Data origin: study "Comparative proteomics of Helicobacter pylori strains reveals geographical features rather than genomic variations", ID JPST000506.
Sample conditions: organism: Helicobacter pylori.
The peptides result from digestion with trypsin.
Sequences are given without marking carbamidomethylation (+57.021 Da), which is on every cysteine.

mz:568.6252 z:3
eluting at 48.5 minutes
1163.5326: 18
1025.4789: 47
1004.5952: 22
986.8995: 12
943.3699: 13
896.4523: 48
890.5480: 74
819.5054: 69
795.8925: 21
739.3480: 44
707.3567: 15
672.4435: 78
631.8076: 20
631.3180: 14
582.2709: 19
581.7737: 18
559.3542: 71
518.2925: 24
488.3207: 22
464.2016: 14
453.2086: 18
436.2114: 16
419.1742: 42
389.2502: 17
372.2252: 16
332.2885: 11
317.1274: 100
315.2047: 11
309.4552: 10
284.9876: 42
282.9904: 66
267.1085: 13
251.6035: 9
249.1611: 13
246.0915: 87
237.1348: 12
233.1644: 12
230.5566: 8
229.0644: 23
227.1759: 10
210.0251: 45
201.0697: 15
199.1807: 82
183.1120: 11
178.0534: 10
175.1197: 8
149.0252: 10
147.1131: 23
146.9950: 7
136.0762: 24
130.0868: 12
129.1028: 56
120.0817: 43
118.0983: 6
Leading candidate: ILTDVHESYQASAAAK (99%)
Calculated mass: 1702.8526 Da | Precursor error: +0.7 ppm | Backbone bonds with an ion: 8 of 15 | From protein: 2-dehydro-3-deoxyphosphooctonate aldolase (kdsA, A0ABD7CB21) | Protein positions: 84-99 | Species: Helicobacter pylori | Precursor neutral mass: 1702.854 Da | Stretches of unproven order: T3-D4, S8-Q10, A11-A15
Annotated peaks: 129.1028 y1-H2O, 130.0868 y1-NH3, 136.0762 imm. Y, 147.1131 y1, 199.1807 a2, 227.1759 b2, 453.2086 internal-TDVH, 518.2925 y6, 581.7737 y11^2, 582.2709 y11^2 isotope, 631.3180 y12^2, 739.3480 y14^2, 795.8925 y15^2, 896.4523 y9, 1025.4789 y10